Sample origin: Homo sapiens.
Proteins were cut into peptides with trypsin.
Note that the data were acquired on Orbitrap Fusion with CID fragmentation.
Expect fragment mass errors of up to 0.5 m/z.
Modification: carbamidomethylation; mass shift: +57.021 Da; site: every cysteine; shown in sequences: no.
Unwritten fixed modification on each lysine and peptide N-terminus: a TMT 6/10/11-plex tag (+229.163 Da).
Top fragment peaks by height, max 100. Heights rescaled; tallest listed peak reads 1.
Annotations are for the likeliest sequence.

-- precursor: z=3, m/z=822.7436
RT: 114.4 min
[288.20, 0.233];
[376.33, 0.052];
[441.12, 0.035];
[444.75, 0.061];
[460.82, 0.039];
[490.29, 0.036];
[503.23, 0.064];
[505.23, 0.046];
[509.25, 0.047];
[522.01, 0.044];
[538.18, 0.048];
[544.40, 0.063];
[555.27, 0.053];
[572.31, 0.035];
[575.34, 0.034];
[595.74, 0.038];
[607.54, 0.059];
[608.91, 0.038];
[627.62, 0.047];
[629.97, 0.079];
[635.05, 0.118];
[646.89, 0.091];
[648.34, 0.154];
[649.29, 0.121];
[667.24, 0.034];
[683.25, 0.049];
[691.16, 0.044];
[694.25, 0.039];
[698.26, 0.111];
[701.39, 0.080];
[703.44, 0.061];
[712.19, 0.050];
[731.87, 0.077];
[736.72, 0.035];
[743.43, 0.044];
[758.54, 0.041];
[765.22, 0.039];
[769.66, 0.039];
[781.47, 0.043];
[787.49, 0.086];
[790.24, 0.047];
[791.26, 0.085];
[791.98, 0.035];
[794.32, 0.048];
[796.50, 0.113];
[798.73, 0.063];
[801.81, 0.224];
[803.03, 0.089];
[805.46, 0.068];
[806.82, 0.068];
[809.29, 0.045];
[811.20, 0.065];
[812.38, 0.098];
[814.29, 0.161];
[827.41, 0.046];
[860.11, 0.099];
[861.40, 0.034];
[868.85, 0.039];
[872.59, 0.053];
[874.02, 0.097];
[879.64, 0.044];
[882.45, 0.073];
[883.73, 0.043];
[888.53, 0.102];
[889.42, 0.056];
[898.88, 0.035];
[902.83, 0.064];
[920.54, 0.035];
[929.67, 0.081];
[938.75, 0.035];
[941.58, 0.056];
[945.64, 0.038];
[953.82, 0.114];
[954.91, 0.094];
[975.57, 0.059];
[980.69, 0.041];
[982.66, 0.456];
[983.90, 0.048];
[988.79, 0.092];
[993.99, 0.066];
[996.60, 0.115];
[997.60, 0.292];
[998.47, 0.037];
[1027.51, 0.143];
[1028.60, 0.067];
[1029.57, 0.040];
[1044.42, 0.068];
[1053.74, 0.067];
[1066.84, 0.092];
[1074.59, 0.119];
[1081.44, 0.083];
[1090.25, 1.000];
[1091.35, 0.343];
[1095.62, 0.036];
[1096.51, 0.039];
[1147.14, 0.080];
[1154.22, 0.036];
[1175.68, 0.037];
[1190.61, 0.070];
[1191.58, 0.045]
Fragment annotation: b19++ 1090.25; y18++ 982.66; y2 288.20; y9 1027.51; b9 1074.59; b16++ 953.82; y6 698.26; b7 888.53; b17++ 988.79; y10 1190.61; y9 isotope 1028.60; b3 503.23; b5 703.44; b7 isotope 889.42; y7 827.41; y10 isotope 1191.58; b8 945.64; b10 1175.68; y4 490.29
Best hit: MAASLNAGETTYSLEHASDLR - confident, 99%
Explained intensity: 34% | Source protein: Rabenosyn-5 (RBSN, Q9H1K0) | Precursor neutral mass: 2465.209 Da